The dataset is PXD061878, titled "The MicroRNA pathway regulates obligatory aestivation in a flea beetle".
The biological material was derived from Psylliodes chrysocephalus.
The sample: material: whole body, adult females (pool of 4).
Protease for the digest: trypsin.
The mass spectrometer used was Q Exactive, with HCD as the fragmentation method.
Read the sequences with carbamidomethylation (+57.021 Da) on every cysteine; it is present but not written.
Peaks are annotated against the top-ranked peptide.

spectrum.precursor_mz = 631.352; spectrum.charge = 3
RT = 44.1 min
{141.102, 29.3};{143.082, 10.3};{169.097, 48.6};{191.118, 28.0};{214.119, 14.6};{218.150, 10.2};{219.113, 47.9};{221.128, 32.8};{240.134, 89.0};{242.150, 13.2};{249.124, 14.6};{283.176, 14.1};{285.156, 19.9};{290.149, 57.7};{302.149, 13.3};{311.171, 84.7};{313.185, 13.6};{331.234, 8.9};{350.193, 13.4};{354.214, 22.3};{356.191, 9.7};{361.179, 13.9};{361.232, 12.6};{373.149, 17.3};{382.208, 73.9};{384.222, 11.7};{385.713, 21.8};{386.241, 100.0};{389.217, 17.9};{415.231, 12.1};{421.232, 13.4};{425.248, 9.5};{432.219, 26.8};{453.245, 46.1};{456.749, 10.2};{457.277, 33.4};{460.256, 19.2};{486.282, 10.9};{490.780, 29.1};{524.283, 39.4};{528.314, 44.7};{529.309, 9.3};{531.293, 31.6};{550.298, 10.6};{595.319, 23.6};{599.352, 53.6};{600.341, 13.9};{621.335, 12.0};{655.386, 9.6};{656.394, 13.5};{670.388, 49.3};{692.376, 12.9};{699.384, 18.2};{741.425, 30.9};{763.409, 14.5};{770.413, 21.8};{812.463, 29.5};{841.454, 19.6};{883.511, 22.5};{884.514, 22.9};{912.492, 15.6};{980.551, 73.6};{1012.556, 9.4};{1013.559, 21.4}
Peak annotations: {"y2 +AK": 218.15, "y4 +PA": 386.24, "y5 +A": 457.28, "y6 +A": 528.31, "y7 +A": 599.35, "y8 +A": 670.39, "y9 +A": 741.43, "y10 +A": 812.46, "y12 +PA": 980.55, "y12²⁺": 490.78, "b2 +FA": 219.11, "b3 +A": 290.15, "b4 +V": 389.22, "b5 +A": 460.26, "b6 +A": 531.29, "b8 +PA": 699.38, "b9 +A": 770.41, "b10 +A": 841.45, "b11 +A": 912.49, "a2": 191.12, "internal AP-CO": 141.10, "internal AA": 143.08, "internal AP": 169.10, "internal AAA": 214.12, "internal AAP": 240.13, "internal AAV": 242.15, "internal AAAA": 285.16, "internal AAPA": 311.17, "internal AAVA": 313.19, "internal PAAAA": 382.21, "internal PAAAAA": 453.25}
Proposed sequence: FAAVAAPAAAAPAAAAAAAPAAK
Match probability: 0.99
Theoretical neutral mass: 1891.0316 Da
Backbone bonds with an ion: 17 of 22
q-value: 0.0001
Protein's organism: Psylliodes chrysocephalus
Residues whose order the peaks leave open: F1-A2, P7-A8, P12-A13, P20-A21, A22-K23